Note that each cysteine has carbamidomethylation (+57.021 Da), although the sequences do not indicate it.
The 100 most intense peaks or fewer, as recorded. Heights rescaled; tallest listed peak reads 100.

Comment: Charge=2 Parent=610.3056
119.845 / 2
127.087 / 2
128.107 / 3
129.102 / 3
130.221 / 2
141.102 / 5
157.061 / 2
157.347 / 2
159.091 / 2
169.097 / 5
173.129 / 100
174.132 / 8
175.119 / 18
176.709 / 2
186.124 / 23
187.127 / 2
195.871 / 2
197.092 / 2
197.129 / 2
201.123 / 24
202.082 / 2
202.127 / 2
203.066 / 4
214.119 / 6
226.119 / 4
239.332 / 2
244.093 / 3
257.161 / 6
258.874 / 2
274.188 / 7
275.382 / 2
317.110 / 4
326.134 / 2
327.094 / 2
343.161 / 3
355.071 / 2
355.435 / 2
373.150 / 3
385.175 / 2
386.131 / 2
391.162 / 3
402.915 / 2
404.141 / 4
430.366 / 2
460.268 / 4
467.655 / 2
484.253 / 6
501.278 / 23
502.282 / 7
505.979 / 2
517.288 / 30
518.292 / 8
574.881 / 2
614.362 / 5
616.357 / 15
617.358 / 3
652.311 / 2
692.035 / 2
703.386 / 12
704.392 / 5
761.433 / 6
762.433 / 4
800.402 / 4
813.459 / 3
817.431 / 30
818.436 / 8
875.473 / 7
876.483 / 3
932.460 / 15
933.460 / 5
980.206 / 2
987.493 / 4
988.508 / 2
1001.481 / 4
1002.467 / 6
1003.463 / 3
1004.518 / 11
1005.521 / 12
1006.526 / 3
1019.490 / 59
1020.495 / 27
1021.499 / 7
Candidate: SLSDNSVGWVR (confidence 99%)
Chemical formula: C52H82N16O18
Share of listed intensity explained: 67%
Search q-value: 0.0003
Observed mass: 1218.597 Da
Termini: one end was not made by the enzyme
Stretches of unproven order: S1-L2
Assigned peaks: imm. W at 159.091, a2 at 173.129, a2 iso1 at 174.132, y1 at 175.119, b2 at 201.123, internal-NS at 202.082, b2 iso1 at 202.127, internal-SD at 203.066, y2-17 at 257.161, y2 at 274.188, internal-SDN at 317.110, b4-18 at 385.175, internal-SDNS at 404.141, y3 at 460.268, y4 at 517.288, y4 iso1 at 518.292, y5 at 616.357, y5 iso1 at 617.358, y6 at 703.386, y6 iso1 at 704.392, y7-17 at 800.402, y7 at 817.431, y7 iso1 at 818.436, y8 at 932.460, y8 iso1 at 933.460, y9-18 at 1001.481, y9-17 at 1002.467, y9-17 iso1 at 1003.463, y9 at 1019.490, y9 iso1 at 1020.495, y9 iso2 at 1021.499

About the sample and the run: Protein digestion was performed with trypsin. Data were collected on Q Exactive.